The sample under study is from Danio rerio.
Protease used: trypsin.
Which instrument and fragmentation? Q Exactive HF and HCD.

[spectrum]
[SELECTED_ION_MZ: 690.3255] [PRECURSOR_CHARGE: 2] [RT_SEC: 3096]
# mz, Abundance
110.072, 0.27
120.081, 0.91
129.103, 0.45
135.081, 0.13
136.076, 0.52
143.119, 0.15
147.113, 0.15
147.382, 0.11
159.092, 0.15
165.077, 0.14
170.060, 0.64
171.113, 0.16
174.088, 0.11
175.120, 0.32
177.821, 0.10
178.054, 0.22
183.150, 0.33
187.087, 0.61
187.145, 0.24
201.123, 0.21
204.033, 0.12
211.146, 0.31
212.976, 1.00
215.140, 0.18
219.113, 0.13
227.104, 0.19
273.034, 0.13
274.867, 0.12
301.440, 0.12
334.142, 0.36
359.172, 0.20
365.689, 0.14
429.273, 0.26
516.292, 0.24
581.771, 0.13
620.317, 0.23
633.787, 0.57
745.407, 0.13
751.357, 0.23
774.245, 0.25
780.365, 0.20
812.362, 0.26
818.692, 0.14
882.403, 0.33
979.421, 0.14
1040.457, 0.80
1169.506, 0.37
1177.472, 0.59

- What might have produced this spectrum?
  LPEGTMMSFPNR (prob. 0.99)

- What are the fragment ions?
  120.081 = immonium F, 1040.457 = y9+, 633.787 = y11++, 1169.506 = y10+, 183.150 = a2+, 882.403 = y7+, 175.120 = y1+, 211.146 = b2+, 751.357 = y6+, 620.317 = y5+, 359.172 = internal FPN

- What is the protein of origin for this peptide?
  Galectin (lgals2b, A0AB32TSX7), residues 102 to 113.

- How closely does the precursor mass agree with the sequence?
  Theory gives m/z 690.3259; the error is then -0.6 ppm.

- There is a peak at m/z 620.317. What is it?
  The peak at m/z 620.317 is y5+: the last 5 residues (SFPNR), charge 1+.